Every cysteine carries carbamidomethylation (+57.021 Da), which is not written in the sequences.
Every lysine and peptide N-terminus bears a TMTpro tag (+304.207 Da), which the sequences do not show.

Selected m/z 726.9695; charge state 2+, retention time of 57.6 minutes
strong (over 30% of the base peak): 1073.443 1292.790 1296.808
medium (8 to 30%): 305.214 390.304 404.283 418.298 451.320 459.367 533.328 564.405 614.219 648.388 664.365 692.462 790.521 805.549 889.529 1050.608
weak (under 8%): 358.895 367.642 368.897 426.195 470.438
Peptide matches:
* ITELQLK	0.99
Monoisotopic mass: 1451.9209 Da; Share of listed intensity explained: 32%; From protein: Nucleoprotein TPR (TPR, P12270); Protein positions: 576-582; Species: Homo sapiens; Neutral mass: 1451.924 Da
Fragment assignments:
ion	m/z
intact tag	305.214
a1	390.304
b1	418.298
y1	451.320
y2	564.405
b3	648.388
y3	692.462
y4	805.549
b5	889.529

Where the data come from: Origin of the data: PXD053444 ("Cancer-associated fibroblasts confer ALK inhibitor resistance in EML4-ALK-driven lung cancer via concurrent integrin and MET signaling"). organism=Homo sapiens. Recorded for this sample: run type: fraction series; extract: whole proteome (no phospho-enrichment); tmt channels: vehicle (DMSO) or ALK inhibitor (AL1), monoculture or coculture with fibroblasts, 4 replicates each; fraction: 20. Proteolytic enzyme: trypsin. Acquisition instrument: Q Exactive.